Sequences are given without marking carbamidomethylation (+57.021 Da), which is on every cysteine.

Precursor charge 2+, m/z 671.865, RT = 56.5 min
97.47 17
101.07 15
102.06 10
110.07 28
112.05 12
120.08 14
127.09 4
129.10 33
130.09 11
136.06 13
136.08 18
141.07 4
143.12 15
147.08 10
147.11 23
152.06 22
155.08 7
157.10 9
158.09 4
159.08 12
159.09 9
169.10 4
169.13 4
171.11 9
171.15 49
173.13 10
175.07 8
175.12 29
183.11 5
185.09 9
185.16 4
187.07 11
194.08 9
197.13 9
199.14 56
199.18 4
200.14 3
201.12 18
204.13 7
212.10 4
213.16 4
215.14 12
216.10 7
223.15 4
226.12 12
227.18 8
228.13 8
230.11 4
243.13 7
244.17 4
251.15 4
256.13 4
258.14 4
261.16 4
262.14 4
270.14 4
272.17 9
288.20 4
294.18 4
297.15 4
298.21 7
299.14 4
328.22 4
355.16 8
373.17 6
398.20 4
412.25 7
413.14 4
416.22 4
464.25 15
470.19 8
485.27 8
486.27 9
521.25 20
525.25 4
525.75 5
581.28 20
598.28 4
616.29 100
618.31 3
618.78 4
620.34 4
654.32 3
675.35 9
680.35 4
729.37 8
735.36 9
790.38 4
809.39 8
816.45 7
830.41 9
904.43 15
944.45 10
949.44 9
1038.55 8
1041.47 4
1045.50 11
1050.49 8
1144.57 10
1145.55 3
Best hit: VVVTNTIPQEDK - 99%
Chemical formula: C58H99N15O21
Share of listed intensity explained: 35%
Bond coverage: 8 of 11
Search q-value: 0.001
Cleavage: one end was not made by the enzyme
Stretches of unproven order: P8-E10
Explained peaks: imm(Q) (101.07), imm(E) (102.06), y1-H2O (129.10), y1-NH3 (130.09), y1 (147.11), a2 (171.15), b2 (199.14), y2 (262.14), b3 (298.21), y3-H2O (373.17), y5-H2O (598.28), y5 (616.29), y6 (729.37), y7 (830.41), y8 (944.45), y9 (1045.50), y10 (1144.57)

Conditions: The sample comes from Mus musculus. The sample: genotype: wild type. Digestion was done with trypsin. Which instrument and fragmentation? Q Exactive Plus and HCD.